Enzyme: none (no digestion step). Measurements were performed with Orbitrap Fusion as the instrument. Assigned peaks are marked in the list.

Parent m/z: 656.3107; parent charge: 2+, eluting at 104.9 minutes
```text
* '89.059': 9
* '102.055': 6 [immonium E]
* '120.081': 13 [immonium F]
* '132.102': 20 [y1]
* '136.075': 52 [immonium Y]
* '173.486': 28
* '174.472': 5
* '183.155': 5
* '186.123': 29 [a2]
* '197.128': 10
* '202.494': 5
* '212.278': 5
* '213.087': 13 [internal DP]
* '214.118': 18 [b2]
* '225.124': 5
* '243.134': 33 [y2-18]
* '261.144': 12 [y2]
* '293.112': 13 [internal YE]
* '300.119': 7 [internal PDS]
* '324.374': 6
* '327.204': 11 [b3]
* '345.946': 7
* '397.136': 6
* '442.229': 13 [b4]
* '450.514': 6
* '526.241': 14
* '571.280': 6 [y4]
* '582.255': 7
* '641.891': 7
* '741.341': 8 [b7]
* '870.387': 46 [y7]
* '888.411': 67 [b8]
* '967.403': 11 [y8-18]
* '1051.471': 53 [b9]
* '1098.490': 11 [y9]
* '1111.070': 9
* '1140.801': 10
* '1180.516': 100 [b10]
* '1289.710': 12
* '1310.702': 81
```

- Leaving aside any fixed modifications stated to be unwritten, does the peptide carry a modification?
  None.

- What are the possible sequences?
  #1 NVLDPDSFYEL, confident

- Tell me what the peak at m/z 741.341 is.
  m/z 741.341: b7, the first 7 residues (NVLDPDS), charge 1+.

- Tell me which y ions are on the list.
  y1, y2, y4, y7 and y9.